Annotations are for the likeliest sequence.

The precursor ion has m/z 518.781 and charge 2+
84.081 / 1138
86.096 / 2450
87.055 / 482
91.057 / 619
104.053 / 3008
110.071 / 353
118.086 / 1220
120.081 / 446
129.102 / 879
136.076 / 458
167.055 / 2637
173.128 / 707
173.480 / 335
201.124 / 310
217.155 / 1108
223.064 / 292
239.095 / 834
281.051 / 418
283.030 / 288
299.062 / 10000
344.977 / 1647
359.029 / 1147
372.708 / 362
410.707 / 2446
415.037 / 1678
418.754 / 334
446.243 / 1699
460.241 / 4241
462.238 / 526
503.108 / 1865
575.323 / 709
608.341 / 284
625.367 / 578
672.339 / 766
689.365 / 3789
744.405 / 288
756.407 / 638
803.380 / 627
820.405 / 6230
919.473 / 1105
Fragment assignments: 118.09 y(1), 217.16 y(2), 462.24 b(4), 575.32 b(5), 689.37 b(6), 820.41 b(7), 410.71 b(7)++, 919.47 b(8), 460.24 b(8)++, 625.37 b(6)-CH4SO, 672.34 b(6)-NH3, 756.41 b(7)-CH4SO, 803.38 b(7)-NH3, 84.08 imm(K-NH3), 86.10 imm(L/I), 87.06 imm(N), 104.05 imm(M)
Peptide matches:
1. KM(ox)SVLNMVV - 99%
Modified residues: oxidation on M2
Explained intensity: 53%
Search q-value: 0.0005
Organism: Homo sapiens
Neutral mass: 1035.547 Da
Order taken from the database: K1-V4

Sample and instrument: The sample is from Homo sapiens. The sample: run type: fraction series; strain: SK-N-MC expressing HLA-A*02:01; material: cells; health: Ewing sarcoma; treatment: interferon gamma; dose: 100 IU/mL; time: 24 h; extract: HLA class I peptides (bb7.2 immunoprecipitation); fraction: 9. These peptides were analyzed without prior protease digestion. MS instrument: Orbitrap Fusion | fragmentation: HCD.